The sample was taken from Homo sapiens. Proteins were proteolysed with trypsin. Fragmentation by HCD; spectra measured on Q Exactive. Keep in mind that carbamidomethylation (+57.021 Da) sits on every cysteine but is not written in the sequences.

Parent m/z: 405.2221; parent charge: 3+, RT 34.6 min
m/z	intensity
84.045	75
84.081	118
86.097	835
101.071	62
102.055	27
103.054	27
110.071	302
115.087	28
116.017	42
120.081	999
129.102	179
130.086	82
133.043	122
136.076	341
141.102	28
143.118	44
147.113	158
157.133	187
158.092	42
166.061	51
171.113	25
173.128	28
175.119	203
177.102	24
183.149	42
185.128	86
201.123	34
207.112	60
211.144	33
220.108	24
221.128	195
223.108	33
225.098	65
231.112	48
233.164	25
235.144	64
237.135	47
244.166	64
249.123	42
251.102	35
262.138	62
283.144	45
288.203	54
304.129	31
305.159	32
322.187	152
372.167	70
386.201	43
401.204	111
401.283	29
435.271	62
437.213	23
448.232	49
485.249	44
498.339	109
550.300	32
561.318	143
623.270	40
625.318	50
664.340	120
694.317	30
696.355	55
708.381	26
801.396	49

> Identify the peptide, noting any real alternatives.
SHFLACPLLR (confident)

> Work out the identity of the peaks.
175.119 → y1
288.203 → y2
401.283 → y3
498.339 → y4
225.098 → b2
372.167 → b3
485.249 → b4
158.092 → y1-NH3
157.133 → int. LA-CO
183.149 → int. PL-CO
185.128 → int. LA
211.144 → int. PL
86.097 → Imm-L/I
110.071 → Imm-H
120.081 → Imm-F
133.043 → Imm-C(cam)

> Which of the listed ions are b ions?
b2, b3 and b4.

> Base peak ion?
At m/z 120.081 the ion is Imm-F, which denotes the immonium ion of phenylalanine.

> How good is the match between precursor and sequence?
The error is +0.6 ppm relative to the theoretical m/z of 405.2219.

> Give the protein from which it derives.
Integrator complex subunit 1 (INTS1, Q8N201), residues 1428 to 1437.